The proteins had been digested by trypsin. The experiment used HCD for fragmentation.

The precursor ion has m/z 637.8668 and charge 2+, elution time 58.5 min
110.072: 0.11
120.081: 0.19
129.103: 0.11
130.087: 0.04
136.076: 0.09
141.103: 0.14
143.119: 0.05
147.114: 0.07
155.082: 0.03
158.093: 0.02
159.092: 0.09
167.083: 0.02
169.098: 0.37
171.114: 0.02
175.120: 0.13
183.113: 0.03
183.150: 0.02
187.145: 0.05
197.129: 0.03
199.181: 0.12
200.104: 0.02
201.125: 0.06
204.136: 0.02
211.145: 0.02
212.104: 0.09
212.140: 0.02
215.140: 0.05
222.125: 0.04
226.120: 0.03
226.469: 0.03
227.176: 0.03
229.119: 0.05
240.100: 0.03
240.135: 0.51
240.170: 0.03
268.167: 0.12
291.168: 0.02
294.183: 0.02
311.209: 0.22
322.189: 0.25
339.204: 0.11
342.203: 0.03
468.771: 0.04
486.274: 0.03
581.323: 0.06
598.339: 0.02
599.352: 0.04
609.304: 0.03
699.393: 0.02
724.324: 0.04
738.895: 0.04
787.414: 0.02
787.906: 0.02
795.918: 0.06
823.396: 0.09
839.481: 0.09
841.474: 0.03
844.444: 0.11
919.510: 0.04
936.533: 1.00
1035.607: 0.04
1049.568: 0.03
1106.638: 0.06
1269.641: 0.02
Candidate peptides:
1. APAVPGALFLYR (near certain, 99%)
Theoretical neutral mass: 1273.7183 Da; Matched intensity: 63%; Backbone bonds with an ion: 6 of 11; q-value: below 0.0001; Precursor neutral mass: 1273.719 Da
Annotation: 175.12 [y(1)] | 598.34 [y(4)] | 839.48 [y(7)] | 936.53 [y(8)] | 468.77 [y(8)(2+)] | 1035.61 [y(9)] | 1106.64 [y(10)] | 169.10 [b(2)] | 240.14 [b(3)] | 339.20 [b(4)] | 158.09 [y(1)-NH3] | 919.51 [y(8)-NH3] | 222.13 [b(3)-H2O] | 141.10 [a(2)] | 212.14 [a(3)] | 311.21 [a(4)] | 143.12 [internal-AV-CO] | 155.08 [internal-PG] | 171.11 [internal-AV] | 197.13 [internal-VP] | 226.12 [internal-PGA] | 268.17 [internal-PAV] | 486.27 [internal-PGALF] | 120.08 [immonium F] | 136.08 [immonium Y]